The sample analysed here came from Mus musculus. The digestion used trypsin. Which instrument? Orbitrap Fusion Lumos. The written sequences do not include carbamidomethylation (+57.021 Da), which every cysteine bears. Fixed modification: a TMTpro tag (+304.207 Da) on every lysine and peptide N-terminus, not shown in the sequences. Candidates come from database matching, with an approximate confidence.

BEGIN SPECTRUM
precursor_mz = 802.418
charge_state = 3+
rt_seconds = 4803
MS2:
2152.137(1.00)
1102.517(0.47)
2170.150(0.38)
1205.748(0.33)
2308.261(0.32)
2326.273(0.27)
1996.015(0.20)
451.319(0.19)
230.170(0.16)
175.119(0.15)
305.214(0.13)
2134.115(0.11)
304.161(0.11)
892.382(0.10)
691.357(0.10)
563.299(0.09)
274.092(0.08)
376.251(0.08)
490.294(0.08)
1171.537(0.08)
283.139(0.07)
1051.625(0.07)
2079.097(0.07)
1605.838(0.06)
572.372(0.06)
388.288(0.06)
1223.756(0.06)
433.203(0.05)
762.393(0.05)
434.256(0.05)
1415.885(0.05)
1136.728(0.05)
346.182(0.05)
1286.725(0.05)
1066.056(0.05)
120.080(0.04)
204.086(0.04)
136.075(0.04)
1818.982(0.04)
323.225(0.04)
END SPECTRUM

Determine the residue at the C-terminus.
Arginine (R)

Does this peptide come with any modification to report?
Yes, list phosphorylation on S6.

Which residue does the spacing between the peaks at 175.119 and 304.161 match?
Gap of 129.042 observed, consistent with residue mass 129.043 for glutamate (E).

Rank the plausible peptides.
GQLTKS[+79.9663]PLAQMEEER (prob. 99%)

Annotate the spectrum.
y1 at 175.119 | y2 at 304.161 | y3 at 433.203 | y7 at 892.382 | y9 at 1102.517 | b2 at 490.294 | b5 at 1136.728 | y10-H3PO4 at 1171.537 | b6-H3PO4 at 1205.748 | b8-H3PO4 at 1415.885 | cleaved tag at 305.214

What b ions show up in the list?
b2 and b5.

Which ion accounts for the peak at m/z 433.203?
m/z 433.203 is labelled y3, which refers to the last 3 residues (EER), charge 1+.

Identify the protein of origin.
Septin-7 (Septin7, O55131), residues 328 to 342.

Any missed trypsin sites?
Yes, 1; the enzyme did not cut after K5.